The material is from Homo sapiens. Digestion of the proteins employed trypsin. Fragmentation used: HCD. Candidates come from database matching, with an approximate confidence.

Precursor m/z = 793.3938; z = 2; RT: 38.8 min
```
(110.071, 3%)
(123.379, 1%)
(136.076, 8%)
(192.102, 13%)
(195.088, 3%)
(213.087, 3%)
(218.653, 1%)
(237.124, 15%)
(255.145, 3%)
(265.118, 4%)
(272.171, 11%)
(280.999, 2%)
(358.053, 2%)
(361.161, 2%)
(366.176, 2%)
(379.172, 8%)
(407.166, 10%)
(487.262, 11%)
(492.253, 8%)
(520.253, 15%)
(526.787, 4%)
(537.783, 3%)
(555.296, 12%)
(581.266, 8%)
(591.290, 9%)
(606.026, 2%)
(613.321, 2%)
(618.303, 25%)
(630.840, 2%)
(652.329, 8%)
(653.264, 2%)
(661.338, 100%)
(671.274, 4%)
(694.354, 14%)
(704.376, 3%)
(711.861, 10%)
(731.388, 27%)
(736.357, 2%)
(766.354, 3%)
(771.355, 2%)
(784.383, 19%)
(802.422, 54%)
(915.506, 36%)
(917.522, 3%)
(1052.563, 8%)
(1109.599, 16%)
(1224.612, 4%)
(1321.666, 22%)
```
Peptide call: YTPDGHLALMSQPR [near certain, 99%]
Modifications: none | Formula: C69H108N20O21S | Calculated mass: 1584.7719 Da | Error: +0.7 ppm | Bonds covered: 11 of 13 | Protein: Succinyl-CoA:3-ketoacid coenzyme A transferase 2, mitochondrial (OXCT2, Q9BYC2) | Position in protein: 174-187 | Organism: Homo sapiens
Fragment annotation: 272.171 -> y2 +PR; 487.262 -> y4 +SQ; 618.303 -> y5 +M; 731.388 -> y6 +L; 802.422 -> y7 +A; 915.506 -> y8 +L; 1052.563 -> y9 +H; 526.787 -> y9^2; 555.296 -> y10^2 +G; 1224.612 -> y11 +D; 1321.666 -> y12 +P; 661.338 -> y12^2; 711.861 -> y13^2 +T; 265.118 -> b2 +YT; 671.274 -> b6; 255.145 -> y2-NH3; 652.329 -> y12-H2O^2; 653.264 -> b6-H2O; 766.354 -> b7-H2O; 237.124 -> a2; 784.383 -> prec-H2O^2; 195.088 -> int(GH); 213.087 -> int(PD); 407.166 -> int(PDGH); 520.253 -> int(PDGHL); 591.290 -> int(PDGHLA); 110.071 -> imm H; 136.076 -> imm Y